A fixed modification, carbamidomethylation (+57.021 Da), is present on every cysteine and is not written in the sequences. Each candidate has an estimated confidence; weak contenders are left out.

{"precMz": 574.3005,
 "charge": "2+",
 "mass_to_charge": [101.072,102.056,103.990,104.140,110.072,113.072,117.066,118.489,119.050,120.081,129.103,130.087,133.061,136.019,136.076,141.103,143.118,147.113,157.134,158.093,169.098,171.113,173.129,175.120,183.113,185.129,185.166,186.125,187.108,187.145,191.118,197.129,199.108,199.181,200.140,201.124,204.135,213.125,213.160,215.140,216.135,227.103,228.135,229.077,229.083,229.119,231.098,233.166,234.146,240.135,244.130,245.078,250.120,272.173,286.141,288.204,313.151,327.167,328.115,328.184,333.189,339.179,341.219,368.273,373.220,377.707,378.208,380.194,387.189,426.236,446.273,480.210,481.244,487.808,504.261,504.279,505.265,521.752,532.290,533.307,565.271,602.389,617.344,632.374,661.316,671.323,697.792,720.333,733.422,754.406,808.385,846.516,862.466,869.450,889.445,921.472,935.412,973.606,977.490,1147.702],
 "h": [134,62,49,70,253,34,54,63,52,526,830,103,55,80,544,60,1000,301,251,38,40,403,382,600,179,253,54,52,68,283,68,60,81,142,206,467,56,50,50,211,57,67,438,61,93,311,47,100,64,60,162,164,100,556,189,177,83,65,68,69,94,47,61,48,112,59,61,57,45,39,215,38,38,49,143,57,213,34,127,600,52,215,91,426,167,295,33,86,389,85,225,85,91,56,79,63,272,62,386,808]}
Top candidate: GLDETVSIASR [very strong]
Formula: C47H82N14O19 | Bond coverage: 8 of 10 | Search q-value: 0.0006 | From protein: Msx2-interacting protein (Spen, Q62504) | Residues: 90-100 | Taxon: Mus musculus | Order not shown by the fragments: G1-L2, A9-S10
Peak annotations: 102.056 imm(E) | 143.118 a_2 | 158.093 y_1-NH3 | 171.113 b_2 | 175.120 y_1 | 286.141 b_3 | 333.189 y_3 | 446.273 y_4 | 533.307 y_5 | 632.374 y_6 | 733.422 y_7 | 862.466 y_8 | 977.490 y_9

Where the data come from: Sample species: Mus musculus. Protein digestion was performed with trypsin. Instrument | Q Exactive HF. Fragment peaks have been charge-reduced to 1+ wherever their charge could be determined.